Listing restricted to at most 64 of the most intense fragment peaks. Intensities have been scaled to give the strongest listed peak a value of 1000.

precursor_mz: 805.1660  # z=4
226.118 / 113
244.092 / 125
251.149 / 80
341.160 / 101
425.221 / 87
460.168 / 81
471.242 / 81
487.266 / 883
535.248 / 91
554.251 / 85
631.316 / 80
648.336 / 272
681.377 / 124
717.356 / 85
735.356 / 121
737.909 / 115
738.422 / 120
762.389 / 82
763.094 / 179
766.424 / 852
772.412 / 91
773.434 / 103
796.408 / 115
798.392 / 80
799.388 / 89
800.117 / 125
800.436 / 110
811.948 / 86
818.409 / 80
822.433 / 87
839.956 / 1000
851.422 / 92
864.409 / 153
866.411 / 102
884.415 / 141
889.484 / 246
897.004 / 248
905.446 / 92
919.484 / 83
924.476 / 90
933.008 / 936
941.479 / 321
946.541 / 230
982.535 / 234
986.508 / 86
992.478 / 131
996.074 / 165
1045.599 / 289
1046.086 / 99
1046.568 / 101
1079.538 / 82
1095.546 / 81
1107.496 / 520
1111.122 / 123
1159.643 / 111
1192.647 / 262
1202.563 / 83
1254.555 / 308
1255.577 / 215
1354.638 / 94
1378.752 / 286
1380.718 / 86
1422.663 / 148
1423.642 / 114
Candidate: KENYLSEQDFVSVFGITRGQFTALPGWK, 99%
Modified residues: none | Calculated monoisotopic mass: 3216.6244 Da | Precursor error: +3.3 ppm | Explained intensity: 57% | Organism: Mus musculus | Observed mass: 3216.635 Da
What each peak is: int EN = 244.092; int PGW = 341.160; int SEQD = 460.168; y4 = 487.266; b4 = 535.248; b9++ = 554.251; b5-NH3 = 631.316; b5 = 648.336; y12++ = 681.377; b6-H2O = 717.356; b6 = 735.356; y13++ = 737.909; y14++ = 766.424; y15++ = 839.956; b7 = 864.409; y16++ = 889.484; y17-NH3++ = 924.476; y17++ = 933.008; y18++ = 982.535; b8 = 992.478; b9 = 1107.496; b10 = 1254.555; b12-H2O = 1422.663; b12-NH3 = 1423.642

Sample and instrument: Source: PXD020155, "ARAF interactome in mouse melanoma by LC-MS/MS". The sample derives from Mus musculus. Recorded for this sample: strain: NRAS-mutated mouse melanoma cells; material: cultured melanoma cells; medium: HAM F-12 with 10% fetal bovine serum; extract: anti-ARAF immunoprecipitation, on-bead tryptic digest. Digestion protease: trypsin. Instrument: Q Exactive HF-X; fragmentation: HCD.